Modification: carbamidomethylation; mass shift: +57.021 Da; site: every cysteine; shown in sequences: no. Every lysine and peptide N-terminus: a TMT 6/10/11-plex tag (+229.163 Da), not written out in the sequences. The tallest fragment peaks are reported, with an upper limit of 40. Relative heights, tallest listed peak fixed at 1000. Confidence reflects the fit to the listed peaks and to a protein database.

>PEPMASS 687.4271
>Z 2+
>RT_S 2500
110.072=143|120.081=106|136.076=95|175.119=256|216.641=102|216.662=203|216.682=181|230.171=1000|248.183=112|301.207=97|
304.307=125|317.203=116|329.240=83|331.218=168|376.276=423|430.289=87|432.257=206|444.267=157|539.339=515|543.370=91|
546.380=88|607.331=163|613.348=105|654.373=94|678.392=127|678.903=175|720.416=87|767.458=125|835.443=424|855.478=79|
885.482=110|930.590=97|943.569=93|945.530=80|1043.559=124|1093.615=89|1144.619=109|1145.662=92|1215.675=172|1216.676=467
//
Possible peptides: {"VDIQEALK": 0.98}
Modified residues: only the fixed ones | Formula: C56[13C]8H110N12[15N]2O18 | Monoisotopic mass: 1372.8332 Da | Precursor mass error: +4.7 ppm | Matched intensity: 37% | Protein: SWI/SNF related, matrix associated, actin dependent regulator of chromatin, subfamily d, member 3 (Smarcd3, A0A8I5ZQQ2) | Location: 141-148 | Precursor neutral mass: 1372.840 Da | Order not fixed by the main ion series: I3-A6
Peak labels: 230.171: tag ion | 329.240: b1 | 376.276: y1 | 444.267: b2 | 539.339: b3-H2O | 543.370: y3-NH3 | 678.903: prec-NH3 2+ | 885.482: b6 | 930.590: y6

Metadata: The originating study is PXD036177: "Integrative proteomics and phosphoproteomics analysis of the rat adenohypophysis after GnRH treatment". Taxon: Rattus norvegicus. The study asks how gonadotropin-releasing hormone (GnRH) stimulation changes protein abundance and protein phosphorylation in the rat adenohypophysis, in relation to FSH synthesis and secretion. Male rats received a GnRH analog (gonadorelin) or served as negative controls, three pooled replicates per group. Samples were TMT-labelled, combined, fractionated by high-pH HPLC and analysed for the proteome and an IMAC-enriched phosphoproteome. Proteins were subjected to digestion with trypsin. Fragmentation by HCD; spectra measured on Q Exactive HF.